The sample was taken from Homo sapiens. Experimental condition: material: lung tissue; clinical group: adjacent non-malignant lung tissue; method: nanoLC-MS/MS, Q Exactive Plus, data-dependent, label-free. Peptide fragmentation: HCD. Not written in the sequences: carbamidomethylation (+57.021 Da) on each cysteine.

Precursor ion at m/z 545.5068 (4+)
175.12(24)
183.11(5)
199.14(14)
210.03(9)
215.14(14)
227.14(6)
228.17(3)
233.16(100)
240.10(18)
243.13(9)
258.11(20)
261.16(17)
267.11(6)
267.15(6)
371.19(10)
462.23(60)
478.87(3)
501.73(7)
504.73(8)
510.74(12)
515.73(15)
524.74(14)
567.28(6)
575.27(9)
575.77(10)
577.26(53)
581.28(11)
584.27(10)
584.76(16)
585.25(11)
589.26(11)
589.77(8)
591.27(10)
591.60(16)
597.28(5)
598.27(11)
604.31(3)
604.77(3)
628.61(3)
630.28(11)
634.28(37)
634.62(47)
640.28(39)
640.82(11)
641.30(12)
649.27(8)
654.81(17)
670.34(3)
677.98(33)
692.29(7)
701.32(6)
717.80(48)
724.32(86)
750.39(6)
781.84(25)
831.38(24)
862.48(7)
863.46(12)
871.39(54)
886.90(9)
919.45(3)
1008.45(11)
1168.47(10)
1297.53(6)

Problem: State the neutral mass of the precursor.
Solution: 2177.998 Da, which is the difference m/z − 1.00728 multiplied by 4.

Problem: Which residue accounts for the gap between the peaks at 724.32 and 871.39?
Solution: The distance between the peaks is 147.07, which fits the residue mass of phenylalanine (F), 147.07.

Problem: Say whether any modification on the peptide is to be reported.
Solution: Yes; deamidation on N13.

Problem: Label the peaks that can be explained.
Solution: y1 +R = 175.12 | y4 +GTE = 462.23 | y5 +N[+0.9840] = 577.26 | y6 +F = 724.32 | y7 +F = 871.39 | y8 +H = 1008.45 | y8^2+ = 504.73 | y9 +C = 1168.47 | y10 +E = 1297.53 | y10^2+ = 649.27 | y11^2+ +H = 717.80 | y11^3+ = 478.87 | y12^2+ +K = 781.84 | y13^2+ +V = 831.38 | y14^3+ +Q = 597.28 | y15^3+ +E = 640.28 | y16^3+ +L = 677.98 | b2 +FL = 261.16 | b10^2+ = 654.81 | y14-NH3^2+ = 886.90 | a2 = 233.16 | int LE-CO = 215.14 | int VK = 228.17 | int EQ-H2O = 240.10 | int LE = 243.13 | int EQ = 258.11 | int HE = 267.11 | int LEQ = 371.19

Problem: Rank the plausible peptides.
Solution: FLEQVKHECHFFN[+0.9840]GTER
Probability correct: 99%